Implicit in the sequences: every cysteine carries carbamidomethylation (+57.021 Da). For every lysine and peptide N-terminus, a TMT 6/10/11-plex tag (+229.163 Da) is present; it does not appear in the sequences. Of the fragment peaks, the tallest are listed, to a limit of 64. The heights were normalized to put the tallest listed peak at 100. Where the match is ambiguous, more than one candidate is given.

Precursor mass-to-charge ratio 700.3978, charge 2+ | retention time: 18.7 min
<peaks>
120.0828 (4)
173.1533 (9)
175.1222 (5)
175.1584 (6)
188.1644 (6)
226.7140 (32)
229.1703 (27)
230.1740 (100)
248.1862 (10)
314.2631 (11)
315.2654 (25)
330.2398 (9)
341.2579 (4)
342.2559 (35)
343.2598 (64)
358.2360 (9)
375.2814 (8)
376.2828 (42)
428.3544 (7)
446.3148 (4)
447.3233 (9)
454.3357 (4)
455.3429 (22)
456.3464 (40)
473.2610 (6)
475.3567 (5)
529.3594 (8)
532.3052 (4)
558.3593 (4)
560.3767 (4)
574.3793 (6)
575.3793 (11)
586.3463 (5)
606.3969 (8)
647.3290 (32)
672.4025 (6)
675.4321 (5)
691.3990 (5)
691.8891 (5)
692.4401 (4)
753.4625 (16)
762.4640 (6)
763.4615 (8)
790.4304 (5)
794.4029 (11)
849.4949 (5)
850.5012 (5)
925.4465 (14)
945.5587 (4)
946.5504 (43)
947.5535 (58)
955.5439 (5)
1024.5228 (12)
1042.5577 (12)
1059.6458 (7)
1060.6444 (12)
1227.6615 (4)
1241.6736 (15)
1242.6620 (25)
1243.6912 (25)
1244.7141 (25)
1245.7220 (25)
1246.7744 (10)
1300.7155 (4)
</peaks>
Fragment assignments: 376.2828: y1, 475.3567: y2, 606.3969: y3, 753.4625: y4, 955.5439: y6, 1042.5577: y7, 358.2360: b1, 532.3052: b3, 647.3290: b4, 794.4029: b5, 925.4465: b6, 1024.5228: b7, 850.5012: y5-H2O, 330.2398: a1, 691.3990: p-H2O²⁺, 691.8891: p-NH3²⁺, 120.0828: imm. F, 230.1740: intact tag
Match: QSSDFMVK
Estimated confidence: 0.99
Other possibilities: -
Error: +16.3 ppm
Share of listed intensity explained: 31%
Cleavages seen: 7 of 7
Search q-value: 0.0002
Order not fixed by the main ion series: none

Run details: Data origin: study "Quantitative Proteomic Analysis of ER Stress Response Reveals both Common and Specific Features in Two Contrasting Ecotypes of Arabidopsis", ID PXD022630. The origin of the sample is Arabidopsis thaliana. Sample details: material: whole seedlings. The protein sample was treated with trypsin for digestion. The instrument in this experiment was Q Exactive; ions were fragmented by HCD.